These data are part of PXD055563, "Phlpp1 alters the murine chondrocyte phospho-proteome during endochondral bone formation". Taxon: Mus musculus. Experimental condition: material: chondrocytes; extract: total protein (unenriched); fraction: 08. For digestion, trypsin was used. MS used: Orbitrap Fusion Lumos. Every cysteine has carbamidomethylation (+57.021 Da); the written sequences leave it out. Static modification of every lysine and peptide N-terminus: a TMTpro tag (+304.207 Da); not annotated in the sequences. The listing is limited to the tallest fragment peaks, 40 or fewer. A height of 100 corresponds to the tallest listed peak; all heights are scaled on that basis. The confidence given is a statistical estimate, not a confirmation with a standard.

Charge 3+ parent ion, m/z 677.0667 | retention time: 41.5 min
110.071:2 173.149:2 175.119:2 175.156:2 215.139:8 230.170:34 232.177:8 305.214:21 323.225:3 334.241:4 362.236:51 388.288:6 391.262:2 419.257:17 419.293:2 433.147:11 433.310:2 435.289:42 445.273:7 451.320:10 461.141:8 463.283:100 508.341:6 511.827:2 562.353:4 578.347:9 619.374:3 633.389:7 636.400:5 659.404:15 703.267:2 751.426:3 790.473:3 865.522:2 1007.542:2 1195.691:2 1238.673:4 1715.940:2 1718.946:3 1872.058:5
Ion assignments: 451.320 y1+; 508.341 y2+; 636.400 y3+; 751.426 y4+; 1007.542 y7+; 511.827 b4++; 433.310 y1-H2O+; 619.374 y3-NH3+; 305.214 tag ion
First choice: KGVEGAQN[Deamidated]QGK
Match confidence: 90%
Other candidates: nothing close
Mods: deamidation on N8; Formula: C69[13C]21H152N18[15N]6O27; Calculated mass: 2028.1785 Da; Error: -0.1 ppm; Bond coverage: 5 of 10; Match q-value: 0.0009; From protein: Ribosome-binding protein 1 (Rrbp1, Q99PL5)